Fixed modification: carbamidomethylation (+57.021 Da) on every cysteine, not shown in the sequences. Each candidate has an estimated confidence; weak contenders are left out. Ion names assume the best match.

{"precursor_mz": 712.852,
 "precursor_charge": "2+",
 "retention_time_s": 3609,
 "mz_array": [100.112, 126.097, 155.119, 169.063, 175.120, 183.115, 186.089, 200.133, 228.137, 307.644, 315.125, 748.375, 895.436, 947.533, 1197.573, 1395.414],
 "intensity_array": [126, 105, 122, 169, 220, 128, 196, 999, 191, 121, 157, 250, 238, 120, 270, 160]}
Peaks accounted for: y1 (175.12), b2 (228.14), y6 (748.38), y7 (895.44), y10 (1197.57)
Proposed peptides:
1) NITNSFSMQINR (90%)
Calculated monoisotopic mass: 1423.6878 Da | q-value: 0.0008 | Protein's organism: Streptococcus pneumoniae

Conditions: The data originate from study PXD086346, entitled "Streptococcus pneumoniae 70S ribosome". Sample species: Streptococcus pneumoniae TIGR4. Recorded for this sample: strain: TIGR4; material: purified 70S ribosome; genotype: wild type; extract: in-gel trypsin digest, three gel slices. Protease for the digest: trypsin. Mass spectrometer used: Q Exactive HF.